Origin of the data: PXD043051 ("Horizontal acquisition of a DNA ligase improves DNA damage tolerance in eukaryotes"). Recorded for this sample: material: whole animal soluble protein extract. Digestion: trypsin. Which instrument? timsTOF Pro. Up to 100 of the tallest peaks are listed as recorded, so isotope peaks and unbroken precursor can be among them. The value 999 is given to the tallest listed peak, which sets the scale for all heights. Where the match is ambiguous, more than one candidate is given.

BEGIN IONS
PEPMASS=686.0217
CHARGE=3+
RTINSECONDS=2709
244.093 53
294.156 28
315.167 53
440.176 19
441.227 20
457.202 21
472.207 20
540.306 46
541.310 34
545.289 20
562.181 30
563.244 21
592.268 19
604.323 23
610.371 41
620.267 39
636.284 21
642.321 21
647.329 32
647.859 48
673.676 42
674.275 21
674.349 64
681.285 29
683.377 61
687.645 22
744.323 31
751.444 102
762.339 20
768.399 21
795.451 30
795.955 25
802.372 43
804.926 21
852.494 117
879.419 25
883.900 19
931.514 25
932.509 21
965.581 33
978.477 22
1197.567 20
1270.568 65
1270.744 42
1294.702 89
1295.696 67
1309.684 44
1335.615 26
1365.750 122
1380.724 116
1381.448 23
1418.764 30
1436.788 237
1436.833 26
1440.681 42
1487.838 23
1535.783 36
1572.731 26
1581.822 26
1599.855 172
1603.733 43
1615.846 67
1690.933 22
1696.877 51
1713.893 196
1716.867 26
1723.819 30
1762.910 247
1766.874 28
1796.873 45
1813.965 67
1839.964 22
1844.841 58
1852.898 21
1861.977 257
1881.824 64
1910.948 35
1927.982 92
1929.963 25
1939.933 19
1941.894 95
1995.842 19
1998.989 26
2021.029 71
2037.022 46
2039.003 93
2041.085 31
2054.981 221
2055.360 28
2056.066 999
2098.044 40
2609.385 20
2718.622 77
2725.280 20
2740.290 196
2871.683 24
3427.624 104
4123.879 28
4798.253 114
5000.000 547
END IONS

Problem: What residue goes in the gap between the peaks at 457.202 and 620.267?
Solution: They sit 163.065 apart, and that matches tyrosine (Y) (residue mass 163.063).

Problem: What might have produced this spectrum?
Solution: {"GADVNYAASQNITPLHVASK": "99%"}

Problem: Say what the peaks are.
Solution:
1436.788  y14
1713.893  y16
1599.855  y15
1365.750  y13
852.494  y8
751.444  y7
1927.982  y18
1294.702  y12
1295.696  y12 M+1
683.377  y13^2
244.093  b3
1696.877  y16-17
647.859  y12^2
540.306  y10^2
620.267  b6
1910.948  y18-17
965.581  y9
744.323  b8-18
1418.764  y14-18
1581.822  y15-18
674.275  b7-17
457.202  b5
762.339  b8
440.176  b5-17
592.268  a6

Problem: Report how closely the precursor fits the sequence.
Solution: The calculated m/z is 686.0201, so the error is +2.3 ppm.

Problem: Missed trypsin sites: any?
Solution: No site was missed.

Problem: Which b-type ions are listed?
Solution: b3, b5, b6 and b8.

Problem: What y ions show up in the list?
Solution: y7, y8, y9, y10, y12, y13, y14, y15, y16 and y18.